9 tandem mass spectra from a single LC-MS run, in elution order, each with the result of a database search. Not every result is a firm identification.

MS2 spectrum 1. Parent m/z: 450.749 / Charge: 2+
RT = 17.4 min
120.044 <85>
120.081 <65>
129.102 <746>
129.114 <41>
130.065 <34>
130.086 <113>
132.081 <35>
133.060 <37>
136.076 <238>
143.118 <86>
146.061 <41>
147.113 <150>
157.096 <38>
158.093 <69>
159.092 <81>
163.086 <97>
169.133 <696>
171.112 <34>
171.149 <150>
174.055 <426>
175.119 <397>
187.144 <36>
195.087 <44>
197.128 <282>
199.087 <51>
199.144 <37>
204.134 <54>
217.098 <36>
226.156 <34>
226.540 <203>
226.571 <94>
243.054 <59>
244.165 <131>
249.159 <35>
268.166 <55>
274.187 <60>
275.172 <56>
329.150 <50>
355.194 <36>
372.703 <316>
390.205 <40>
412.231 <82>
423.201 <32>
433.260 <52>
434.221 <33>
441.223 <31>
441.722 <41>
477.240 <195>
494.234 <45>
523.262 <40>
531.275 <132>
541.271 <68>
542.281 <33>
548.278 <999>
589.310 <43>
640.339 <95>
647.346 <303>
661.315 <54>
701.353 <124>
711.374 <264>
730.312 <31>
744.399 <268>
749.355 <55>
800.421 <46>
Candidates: not identified

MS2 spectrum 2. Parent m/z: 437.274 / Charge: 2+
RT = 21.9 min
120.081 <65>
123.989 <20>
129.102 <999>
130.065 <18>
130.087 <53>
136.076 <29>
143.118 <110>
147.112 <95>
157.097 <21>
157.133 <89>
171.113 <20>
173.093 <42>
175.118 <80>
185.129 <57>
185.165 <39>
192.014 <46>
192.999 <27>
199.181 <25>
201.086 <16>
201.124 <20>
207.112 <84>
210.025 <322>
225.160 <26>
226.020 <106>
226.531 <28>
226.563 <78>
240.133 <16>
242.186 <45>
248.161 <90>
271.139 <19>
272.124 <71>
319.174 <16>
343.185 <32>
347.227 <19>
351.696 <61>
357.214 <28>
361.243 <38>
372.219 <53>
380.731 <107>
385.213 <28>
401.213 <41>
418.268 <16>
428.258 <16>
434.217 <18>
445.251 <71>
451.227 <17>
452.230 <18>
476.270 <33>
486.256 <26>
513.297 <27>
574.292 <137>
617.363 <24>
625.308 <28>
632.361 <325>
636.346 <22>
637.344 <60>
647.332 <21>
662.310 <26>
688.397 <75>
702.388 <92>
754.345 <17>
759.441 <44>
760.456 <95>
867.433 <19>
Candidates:
  LKGVDITK (90%)
Monoisotopic mass: 872.5331 Da; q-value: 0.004; Protein: Glycerol-3-phosphate acyltransferase (plsY, A0AAE6CDK0)
Fragment annotation: {"129.10": "y1-H2O", "632.36": "y6", "380.73": "y7²⁺", "147.11": "y1", "760.46": "y7", "248.16": "y2", "272.12": "internal-GVD", "130.09": "y1-NH3", "372.22": "y7-NH3²⁺", "242.19": "b2", "361.24": "y3", "476.27": "y4", "513.30": "b5", "225.16": "b2-NH3"}
Looks chimeric with: LAAAQASIK (2+), giving b2 185.13, y3 347.23, y4 418.27, y6 617.36, y7 688.40

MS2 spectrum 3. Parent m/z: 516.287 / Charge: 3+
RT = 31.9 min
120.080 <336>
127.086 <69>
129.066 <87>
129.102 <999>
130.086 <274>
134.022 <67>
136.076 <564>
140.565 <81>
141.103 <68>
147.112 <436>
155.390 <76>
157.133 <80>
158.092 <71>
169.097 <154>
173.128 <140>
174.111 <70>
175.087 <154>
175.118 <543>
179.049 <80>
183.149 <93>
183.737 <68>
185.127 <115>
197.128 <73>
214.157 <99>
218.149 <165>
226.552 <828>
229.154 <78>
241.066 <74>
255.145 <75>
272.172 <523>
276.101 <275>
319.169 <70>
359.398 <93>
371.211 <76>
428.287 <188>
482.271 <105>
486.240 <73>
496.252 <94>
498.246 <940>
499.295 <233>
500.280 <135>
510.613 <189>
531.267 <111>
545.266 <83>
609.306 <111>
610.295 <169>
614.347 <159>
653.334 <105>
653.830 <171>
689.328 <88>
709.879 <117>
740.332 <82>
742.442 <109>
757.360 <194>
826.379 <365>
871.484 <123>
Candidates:
  KLGDYVEKGEPIAK (99%)
Monoisotopic mass: 1545.8403 Da; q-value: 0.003; Protein: Pyrimidine-nucleoside phosphorylase (deoA, A0ABX5QTC5)
Fragment annotation: {"129.10": "y1-H2O", "136.08": "immonium Y", "147.11": "y1", "130.09": "y1-NH3", "510.61": "precursor-NH3³⁺", "428.29": "y4", "218.15": "y2", "614.35": "y6", "871.48": "y8", "709.88": "y13²⁺", "742.44": "y7", "653.33": "y12²⁺", "141.10": "b3-H2O²⁺"}

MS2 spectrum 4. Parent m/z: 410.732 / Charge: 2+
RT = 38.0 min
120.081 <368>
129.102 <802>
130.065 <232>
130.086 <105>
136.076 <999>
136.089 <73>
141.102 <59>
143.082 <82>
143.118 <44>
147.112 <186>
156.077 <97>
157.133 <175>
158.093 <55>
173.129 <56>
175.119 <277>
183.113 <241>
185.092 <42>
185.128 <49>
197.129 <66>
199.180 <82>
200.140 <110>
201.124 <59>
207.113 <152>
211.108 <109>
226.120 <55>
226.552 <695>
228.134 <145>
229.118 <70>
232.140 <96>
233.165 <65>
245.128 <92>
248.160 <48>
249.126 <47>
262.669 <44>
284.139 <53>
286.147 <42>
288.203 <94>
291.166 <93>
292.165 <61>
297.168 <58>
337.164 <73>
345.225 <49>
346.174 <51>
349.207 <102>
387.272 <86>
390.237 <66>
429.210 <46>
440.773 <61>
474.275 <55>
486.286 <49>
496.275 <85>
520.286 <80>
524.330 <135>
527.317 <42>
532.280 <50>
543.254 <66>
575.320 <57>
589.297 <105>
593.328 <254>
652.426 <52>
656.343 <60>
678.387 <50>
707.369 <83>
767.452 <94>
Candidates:
  INPFTTK (95%)
Monoisotopic mass: 819.4491 Da; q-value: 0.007; Protein: DegT/DnrJ/EryC1/StrS family aminotransferase (CBS1_08725, A0ABX5QTP7)
Fragment annotation: {"129.10": "y1-H2O", "120.08": "immonium F", "593.33": "y5", "147.11": "y1", "228.13": "b2", "200.14": "a2", "211.11": "b2-NH3", "130.09": "y1-NH3", "349.21": "y3", "496.28": "y4", "707.37": "y6", "656.34": "b6-H2O", "297.17": "y5²⁺", "575.32": "y5-H2O", "346.17": "internal-PFT", "248.16": "y2"}

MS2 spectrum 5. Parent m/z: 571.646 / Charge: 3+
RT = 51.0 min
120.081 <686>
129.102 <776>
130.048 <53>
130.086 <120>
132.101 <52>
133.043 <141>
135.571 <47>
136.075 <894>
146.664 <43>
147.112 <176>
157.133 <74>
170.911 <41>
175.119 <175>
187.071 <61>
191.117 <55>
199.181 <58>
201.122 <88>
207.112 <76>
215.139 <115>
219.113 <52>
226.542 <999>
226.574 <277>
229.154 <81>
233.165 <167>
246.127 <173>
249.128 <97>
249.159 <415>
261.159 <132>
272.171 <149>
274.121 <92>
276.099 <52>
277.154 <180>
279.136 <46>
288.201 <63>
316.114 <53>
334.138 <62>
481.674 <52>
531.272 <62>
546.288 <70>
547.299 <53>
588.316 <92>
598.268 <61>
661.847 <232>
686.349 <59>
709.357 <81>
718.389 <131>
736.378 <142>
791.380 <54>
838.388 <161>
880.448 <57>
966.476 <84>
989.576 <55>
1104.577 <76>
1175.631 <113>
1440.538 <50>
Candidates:
  KLTTGFVKEYEELR (95%)
Monoisotopic mass: 1711.9145 Da; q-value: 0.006; Protein: Methyl-accepting chemotaxis protein (CBS1_04290, A0ABX5QRQ1)
Fragment annotation: {"136.08": "immonium Y", "120.08": "immonium F", "175.12": "y1", "838.39": "y6", "736.38": "y12²⁺", "966.48": "y7", "709.36": "y5", "546.29": "y4", "288.20": "y2"}

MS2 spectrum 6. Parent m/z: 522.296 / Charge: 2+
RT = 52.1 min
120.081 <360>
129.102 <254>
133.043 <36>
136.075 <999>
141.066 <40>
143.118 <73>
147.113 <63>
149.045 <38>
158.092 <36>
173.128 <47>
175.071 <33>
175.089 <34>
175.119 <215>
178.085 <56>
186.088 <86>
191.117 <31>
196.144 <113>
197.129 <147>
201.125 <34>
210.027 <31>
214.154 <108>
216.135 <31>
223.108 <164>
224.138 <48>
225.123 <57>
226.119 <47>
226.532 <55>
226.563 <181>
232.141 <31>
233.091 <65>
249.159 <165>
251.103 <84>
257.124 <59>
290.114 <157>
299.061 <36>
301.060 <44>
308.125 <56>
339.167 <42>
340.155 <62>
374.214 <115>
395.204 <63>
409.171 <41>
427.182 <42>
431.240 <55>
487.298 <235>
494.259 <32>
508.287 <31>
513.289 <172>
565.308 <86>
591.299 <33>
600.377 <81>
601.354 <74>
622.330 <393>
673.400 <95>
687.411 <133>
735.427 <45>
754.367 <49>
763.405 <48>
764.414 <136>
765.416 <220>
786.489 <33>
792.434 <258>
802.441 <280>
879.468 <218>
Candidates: no reliable match

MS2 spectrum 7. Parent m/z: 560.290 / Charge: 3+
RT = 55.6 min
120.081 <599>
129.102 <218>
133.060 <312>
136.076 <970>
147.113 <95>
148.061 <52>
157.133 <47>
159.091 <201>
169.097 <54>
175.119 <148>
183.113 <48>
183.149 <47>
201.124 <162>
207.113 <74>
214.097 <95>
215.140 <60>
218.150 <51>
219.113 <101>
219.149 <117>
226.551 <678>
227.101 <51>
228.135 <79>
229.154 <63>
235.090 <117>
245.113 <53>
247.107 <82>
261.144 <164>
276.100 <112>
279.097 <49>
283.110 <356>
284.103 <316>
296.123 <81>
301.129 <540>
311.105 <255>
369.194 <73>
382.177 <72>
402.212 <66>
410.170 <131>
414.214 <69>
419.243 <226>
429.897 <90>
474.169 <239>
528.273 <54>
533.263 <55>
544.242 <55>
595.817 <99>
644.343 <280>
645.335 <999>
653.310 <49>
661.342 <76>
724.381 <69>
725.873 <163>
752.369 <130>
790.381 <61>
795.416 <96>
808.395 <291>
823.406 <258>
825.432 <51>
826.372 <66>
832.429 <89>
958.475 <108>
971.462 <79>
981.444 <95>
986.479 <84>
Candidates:
  EVYPFENRGEIAVR (65%)
Fragment annotation: {"136.08": "immonium Y", "120.08": "immonium F", "644.34": "y11²⁺", "725.87": "y12²⁺", "201.12": "a2", "175.12": "y1", "595.82": "y10²⁺", "429.90": "y11³⁺"}
Looks chimeric with: M(+15.99)YYPEPFR (2+), giving b2 311.11, y3 419.24, b3 474.17, y5 645.34, y6 808.40, y7 971.46

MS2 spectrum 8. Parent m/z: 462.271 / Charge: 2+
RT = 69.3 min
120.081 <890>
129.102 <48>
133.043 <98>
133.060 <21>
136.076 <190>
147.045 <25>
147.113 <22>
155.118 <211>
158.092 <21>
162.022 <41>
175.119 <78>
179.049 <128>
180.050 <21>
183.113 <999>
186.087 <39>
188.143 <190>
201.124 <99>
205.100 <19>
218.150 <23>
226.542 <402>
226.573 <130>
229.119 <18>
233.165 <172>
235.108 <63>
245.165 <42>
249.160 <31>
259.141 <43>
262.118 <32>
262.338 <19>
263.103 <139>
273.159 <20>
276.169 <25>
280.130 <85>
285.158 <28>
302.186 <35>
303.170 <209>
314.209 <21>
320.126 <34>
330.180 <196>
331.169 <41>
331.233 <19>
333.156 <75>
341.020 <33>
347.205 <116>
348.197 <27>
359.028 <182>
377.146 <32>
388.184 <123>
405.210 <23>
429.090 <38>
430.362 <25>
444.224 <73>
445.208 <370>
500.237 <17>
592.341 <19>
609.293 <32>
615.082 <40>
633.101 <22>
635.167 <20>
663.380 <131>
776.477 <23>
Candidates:
  FIANFLAK (85%)
Monoisotopic mass: 922.5276 Da; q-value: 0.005; Protein: SDR family NAD(P)-dependent oxidoreductase (CBS1_09935, A0ABX5QU83)
Fragment annotation: {"120.08": "immonium F", "233.17": "a2", "663.38": "y6", "201.12": "y2-NH3", "333.16": "internal-ANF", "129.10": "y1-H2O", "218.15": "y2", "147.11": "y1", "314.21": "y3-NH3", "592.34": "y5", "331.23": "y3"}

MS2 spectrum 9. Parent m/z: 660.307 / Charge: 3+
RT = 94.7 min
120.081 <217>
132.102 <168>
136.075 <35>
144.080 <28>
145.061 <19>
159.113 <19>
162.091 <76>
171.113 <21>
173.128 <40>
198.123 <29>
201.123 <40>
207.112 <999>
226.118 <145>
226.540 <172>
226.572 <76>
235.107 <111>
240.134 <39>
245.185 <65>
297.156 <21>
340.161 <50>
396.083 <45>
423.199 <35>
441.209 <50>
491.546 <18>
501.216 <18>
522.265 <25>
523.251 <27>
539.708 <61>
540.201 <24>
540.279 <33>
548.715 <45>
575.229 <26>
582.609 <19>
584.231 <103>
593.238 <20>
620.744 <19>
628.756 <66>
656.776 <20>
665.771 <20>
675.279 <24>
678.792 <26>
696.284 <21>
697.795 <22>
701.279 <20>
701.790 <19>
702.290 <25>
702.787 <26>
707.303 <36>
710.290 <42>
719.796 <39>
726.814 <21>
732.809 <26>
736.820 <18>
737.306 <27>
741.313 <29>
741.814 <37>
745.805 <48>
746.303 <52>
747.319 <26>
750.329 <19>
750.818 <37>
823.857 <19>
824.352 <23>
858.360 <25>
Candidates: none found

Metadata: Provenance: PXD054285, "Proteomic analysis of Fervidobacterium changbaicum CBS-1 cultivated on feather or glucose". The sample material stems from Fervidobacterium changbaicum. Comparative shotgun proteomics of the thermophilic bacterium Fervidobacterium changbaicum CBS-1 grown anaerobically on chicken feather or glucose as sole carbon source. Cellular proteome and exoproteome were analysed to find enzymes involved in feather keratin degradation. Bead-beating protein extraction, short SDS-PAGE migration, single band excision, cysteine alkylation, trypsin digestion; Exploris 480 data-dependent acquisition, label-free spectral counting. Experimental condition: strain: CBS-1; genome: CP026721. Proteolytic enzyme: trypsin. The experiment used Orbitrap Exploris 480 as its mass spectrometer.